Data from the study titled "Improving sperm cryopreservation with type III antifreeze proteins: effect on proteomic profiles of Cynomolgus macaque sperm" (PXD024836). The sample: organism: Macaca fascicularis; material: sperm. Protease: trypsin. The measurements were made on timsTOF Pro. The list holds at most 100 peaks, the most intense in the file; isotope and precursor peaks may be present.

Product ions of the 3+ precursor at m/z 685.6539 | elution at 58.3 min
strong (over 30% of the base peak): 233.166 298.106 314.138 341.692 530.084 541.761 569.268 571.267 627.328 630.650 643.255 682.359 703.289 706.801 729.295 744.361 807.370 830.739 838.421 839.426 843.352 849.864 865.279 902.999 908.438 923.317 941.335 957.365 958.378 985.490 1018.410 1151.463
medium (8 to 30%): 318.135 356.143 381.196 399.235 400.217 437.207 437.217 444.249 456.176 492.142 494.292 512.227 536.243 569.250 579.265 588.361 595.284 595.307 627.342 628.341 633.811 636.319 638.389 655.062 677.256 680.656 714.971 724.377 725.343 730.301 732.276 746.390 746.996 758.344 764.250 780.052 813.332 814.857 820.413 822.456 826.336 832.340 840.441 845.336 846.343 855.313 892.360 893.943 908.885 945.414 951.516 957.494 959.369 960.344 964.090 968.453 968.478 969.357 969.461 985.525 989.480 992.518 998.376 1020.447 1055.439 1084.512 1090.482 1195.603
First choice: IPSITDPNFINNC[Carbamidomethyl]LDAHN
Estimated confidence: high
Elemental formula: C88H135N25O30S | Calculated monoisotopic mass: 2053.9527 Da | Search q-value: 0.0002 | Measured neutral mass: 2053.940 Da | Peptide ends: one end was not made by the enzyme | Order taken from the database: I1-D6, D15-N18
Ions assigned: y4 = 456.176 | y5 +L = 569.268 | y6 +C[Carbamidomethyl] = 729.295 | y7 +N = 843.352 | y8 +N = 957.365 | b6 = 627.342 | b7 +P = 724.377 | b8 +N = 838.421 | b9 +F = 985.490 | y6-H2O²⁺ = 356.143 | b5-H2O = 494.292 | b8-H2O = 820.413 | b9-NH3 = 968.478 | b11-NH3 = 1195.603 | a9 = 957.494 | y6+i = 730.301